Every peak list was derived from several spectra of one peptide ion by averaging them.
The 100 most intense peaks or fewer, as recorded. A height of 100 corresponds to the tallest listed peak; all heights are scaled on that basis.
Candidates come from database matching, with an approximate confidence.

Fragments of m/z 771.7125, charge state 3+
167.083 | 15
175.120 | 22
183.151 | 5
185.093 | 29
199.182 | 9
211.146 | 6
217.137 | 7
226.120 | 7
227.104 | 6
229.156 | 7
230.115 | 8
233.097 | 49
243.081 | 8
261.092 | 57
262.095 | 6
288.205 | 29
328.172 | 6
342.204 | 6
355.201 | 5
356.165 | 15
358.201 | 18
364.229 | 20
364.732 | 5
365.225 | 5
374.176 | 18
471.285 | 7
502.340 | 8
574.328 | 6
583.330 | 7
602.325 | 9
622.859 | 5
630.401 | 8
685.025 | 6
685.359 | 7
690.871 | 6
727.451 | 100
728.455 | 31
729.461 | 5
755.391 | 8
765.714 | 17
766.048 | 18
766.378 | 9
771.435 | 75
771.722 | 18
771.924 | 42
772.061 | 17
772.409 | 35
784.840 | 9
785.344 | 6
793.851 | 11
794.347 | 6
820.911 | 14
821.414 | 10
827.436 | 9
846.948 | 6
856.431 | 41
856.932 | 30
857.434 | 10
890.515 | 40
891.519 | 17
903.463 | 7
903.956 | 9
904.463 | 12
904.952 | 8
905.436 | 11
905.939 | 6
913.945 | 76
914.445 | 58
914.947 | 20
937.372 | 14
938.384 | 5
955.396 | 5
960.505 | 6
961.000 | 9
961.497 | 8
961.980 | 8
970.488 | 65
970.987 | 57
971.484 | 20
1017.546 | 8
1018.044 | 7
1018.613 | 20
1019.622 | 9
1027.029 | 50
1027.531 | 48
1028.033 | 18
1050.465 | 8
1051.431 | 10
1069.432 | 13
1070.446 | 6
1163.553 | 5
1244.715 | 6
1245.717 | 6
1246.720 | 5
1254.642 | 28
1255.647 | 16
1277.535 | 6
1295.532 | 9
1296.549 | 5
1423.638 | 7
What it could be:
* EMLLDAMENPEKYPQLTIR and a sodium ion in place of a proton (+21.982 Da), position not fixed by the fragments (high)
Source protein: Formate acetyltransferase 1 (pflB, P09373)
Peaks accounted for:
175.120  y1
226.120  internal PQ
227.104  internal PE
233.097  a2
243.081  b2-H2O
261.092  b2
262.095  b2+i
288.205  y2
342.204  internal LLD
355.201  internal PEK
356.165  b3-H2O
364.229  y6(2+)
364.732  y6(2+)+i
374.176  b3
502.340  y4
574.328  y9(2+)
622.859  y10(2+)
630.401  y5
685.025  y17(3+)
685.359  y17(3+)+i
727.451  y6
728.455  y6+i
729.461  y6+2i
755.391  y12(2+)
765.714  precursor-H2O(3+)
766.048  precursor-H2O(3+)+i
766.378  precursor-H2O(3+)+2i
771.722  precursor(3+)
772.061  precursor(3+)+i
772.409  precursor(3+)+2i
784.840  b13-H2O(2+)
785.344  b13-H2O(2+)+i
793.851  b13(2+)
794.347  b13(2+)+i
820.911  y13(2+)
821.414  y13(2+)+i
856.431  y14(2+)
856.932  y14(2+)+i
857.434  y14(2+)+2i
890.515  y7
891.519  y7+i
905.436  y15-NH3(2+)
905.939  y15-NH3(2+)+i
913.945  y15(2+)
914.445  y15(2+)+i
914.947  y15(2+)+2i
937.372  b8-H2O
938.384  b8-H2O+i
955.396  b8
961.980  y16-NH3(2+)
970.488  y16(2+)
970.987  y16(2+)+i
971.484  y16(2+)+2i
1018.613  y8
1019.622  y8+i
1027.029  y17(2+)
1027.531  y17(2+)+i
1028.033  y17(2+)+2i
1051.431  b9-H2O
1069.432  b9
1070.446  b9+i
1244.715  y10
1245.717  y10+i
1246.720  y10+2i
1277.535  b11-H2O
1295.532  b11
1296.549  b11+i
1423.638  b12

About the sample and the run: The sample was obtained from Escherichia coli. Fragmentation by HCD.